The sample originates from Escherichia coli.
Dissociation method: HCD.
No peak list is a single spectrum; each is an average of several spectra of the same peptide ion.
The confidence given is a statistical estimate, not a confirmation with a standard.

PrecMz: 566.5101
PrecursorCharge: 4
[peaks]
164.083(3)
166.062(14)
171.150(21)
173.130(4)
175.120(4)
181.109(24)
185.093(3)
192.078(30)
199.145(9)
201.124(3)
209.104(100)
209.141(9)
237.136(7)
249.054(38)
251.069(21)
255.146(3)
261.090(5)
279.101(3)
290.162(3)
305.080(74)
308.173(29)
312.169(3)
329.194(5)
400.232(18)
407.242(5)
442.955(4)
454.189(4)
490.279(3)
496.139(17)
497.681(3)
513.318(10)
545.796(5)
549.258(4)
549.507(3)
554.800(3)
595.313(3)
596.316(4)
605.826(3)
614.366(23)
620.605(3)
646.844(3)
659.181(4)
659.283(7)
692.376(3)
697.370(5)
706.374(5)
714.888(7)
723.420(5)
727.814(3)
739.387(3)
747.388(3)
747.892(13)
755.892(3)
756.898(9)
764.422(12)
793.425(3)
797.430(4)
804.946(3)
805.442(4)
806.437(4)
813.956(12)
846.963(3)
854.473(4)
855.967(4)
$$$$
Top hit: VPHAH[+79.9663]VVT[+79.9663]TTT[+79.9663]HKTLAGPR
How sure: outside chance
Competing matches: VPHAH[+79.9663]VVT[+79.9663]TT[+79.9663]THKTLAGPR - outside chance; VPHAH[+79.9663]VVTT[+79.9663]TT[+79.9663]HKTLAGPR - outside chance; VPHAH[+79.9663]VVT[+79.9663]T[+79.9663]TTHKTLAGPR - outside chance
Peak assignments (best match): 175.120 -> y1, 329.194 -> y3, 400.232 -> y4, 513.318 -> y5, 614.366 -> y6, 255.146 -> y2-NH3, 312.169 -> y3-NH3